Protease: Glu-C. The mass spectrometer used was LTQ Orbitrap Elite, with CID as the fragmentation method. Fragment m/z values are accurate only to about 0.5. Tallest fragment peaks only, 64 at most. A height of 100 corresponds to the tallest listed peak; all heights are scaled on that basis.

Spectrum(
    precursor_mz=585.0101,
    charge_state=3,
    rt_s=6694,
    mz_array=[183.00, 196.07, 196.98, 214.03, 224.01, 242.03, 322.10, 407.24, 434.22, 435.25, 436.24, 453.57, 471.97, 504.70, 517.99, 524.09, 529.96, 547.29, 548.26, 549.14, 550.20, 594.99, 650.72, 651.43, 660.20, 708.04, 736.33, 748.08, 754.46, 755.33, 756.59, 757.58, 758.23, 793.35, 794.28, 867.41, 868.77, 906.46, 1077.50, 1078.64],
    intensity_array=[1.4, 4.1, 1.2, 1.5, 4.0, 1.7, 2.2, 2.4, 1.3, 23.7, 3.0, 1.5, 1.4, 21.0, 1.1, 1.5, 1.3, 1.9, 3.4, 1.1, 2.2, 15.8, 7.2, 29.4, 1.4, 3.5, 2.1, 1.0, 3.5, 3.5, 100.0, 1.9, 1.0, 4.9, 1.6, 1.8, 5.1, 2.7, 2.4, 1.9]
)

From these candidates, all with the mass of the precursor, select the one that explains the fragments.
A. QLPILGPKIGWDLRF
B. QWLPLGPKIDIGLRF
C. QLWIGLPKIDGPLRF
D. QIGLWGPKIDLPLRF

A.

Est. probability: 0.99
Explained peaks: [(224.01, "b2-H2O"), (435.25, "y3"), (436.24, "y3 isotope"), (504.70, "y13³⁺"), (548.26, "b5-NH3"), (549.14, "b5-NH3 isotope"), (550.20, "y4"), (594.99, "y10²⁺"), (736.33, "y5"), (756.59, "y13²⁺"), (793.35, "y6"), (794.28, "y6 isotope"), (906.46, "y7")]